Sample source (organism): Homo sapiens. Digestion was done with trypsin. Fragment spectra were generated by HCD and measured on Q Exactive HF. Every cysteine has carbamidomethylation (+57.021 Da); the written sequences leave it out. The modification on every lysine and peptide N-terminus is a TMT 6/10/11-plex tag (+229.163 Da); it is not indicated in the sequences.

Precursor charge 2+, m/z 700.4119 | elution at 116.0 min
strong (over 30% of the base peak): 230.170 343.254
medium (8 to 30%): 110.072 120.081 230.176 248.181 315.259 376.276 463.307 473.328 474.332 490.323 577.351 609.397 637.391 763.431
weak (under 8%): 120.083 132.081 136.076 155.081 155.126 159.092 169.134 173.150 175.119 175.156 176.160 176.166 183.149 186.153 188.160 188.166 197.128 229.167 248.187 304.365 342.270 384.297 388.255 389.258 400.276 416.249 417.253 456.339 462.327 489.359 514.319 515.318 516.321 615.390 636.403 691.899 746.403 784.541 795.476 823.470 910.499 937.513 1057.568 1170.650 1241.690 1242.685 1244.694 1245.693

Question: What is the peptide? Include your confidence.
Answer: LFFWNSK (confidence 0.99)

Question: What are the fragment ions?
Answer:
376.276  y1 +K
463.307  y2 +S
577.351  y3 +N
763.431  y4 +W
910.499  y5 +F
1057.568  y6 +F
343.254  b1 +L
490.323  b2 +F
637.391  b3 +F
823.470  b4 +W
937.513  b5 +N
746.403  y4-NH3
315.259  a1
462.327  a2
609.397  a3
795.476  a4
691.899  prec-NH3 2+
120.081  immonium F
159.092  immonium W
230.170  cleaved tag

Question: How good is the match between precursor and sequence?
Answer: Error +1.9 ppm vs. calculated m/z 700.4106.

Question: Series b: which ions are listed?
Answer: b1, b2, b3, b4 and b5.